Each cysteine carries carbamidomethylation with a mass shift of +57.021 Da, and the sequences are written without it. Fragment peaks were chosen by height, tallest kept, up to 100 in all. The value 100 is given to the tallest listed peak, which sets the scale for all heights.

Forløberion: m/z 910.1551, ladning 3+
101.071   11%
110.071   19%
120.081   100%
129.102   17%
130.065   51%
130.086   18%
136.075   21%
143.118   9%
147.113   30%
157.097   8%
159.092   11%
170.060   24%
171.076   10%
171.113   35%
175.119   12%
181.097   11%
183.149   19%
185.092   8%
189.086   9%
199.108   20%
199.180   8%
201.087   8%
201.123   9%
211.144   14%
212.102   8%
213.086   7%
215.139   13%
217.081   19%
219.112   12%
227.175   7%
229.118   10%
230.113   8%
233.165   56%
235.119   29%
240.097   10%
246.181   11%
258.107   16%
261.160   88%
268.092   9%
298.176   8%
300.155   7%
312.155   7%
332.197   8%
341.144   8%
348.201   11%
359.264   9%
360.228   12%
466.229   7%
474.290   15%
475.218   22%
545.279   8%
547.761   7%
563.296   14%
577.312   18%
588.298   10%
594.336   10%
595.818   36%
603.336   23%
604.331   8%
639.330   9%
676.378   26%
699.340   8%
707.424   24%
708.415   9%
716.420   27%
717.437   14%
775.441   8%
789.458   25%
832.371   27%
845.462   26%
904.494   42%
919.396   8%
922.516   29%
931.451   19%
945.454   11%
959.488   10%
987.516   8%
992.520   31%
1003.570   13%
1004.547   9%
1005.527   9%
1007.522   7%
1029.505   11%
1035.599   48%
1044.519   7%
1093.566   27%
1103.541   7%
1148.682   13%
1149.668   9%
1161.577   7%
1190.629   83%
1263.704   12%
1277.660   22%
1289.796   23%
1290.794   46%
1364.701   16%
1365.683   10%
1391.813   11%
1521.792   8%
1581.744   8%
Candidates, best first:
1) IFVPHISQLLDTSSPTFELEDLVK | 0.99
Chemical formula: C126H198N28O39
Calculated mass: 2727.4371 Da
Protein match: Secernin-3 (SCRN3, Q0VDG4)
Protein positions: 313-336
Protein's organism: Homo sapiens
Observed mass: 2727.443 Da
Termini: one end was not made by the enzyme
Residues the ladder does not order: I1-F2, P4-H5, S7-Q8
Fragment annotation:
y1 +K	147.113
y2 +V	246.181
y3 +L	359.264
y4 +D	474.290
y5 +E	603.336
y6 +L	716.420
y7 +E	845.462
y8 +F	992.520
y9 +T	1093.566
y10 +P	1190.629
y10++	595.818
y11 +S	1277.660
y11++	639.330
y12 +S	1364.701
b2 +IF	261.160
b3 +V	360.228
b5 +PH	594.336
b6 +I	707.424
b8 +SQ	922.516
b9 +L	1035.599
b10 +L	1148.682
b11 +D	1263.704
y1-H2O	129.102
y1-NH3	130.086
y17-NH3++	959.488
b14-NH3	1521.792
a2	233.165
internal-SP-CO	157.097
internal-TS-H2O	171.076
internal-PT-CO	171.113
internal-PT-H2O	181.097
internal-SP	185.092
internal-TS	189.086
internal-PT	199.108
internal-LL-CO	199.180
internal-IS	201.123
internal-DT	217.081
internal-LL	227.175
internal-LD	229.118
internal-PH	235.119
internal-PHI	348.201
internal-PTFE	475.218
internal-PHISQ	563.296
internal-PTFEL	588.298
internal-PHISQL	676.378
imm Q	101.071
imm H	110.071
imm F	120.081

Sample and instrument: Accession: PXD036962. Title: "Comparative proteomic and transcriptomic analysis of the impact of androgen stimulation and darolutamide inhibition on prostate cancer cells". Organism of origin: Homo sapiens. The sample: strain: VCaP; material: prostate cancer cell line. Protease used: trypsin. Mass spectrometer: Q Exactive Plus. Fragmentation method: HCD.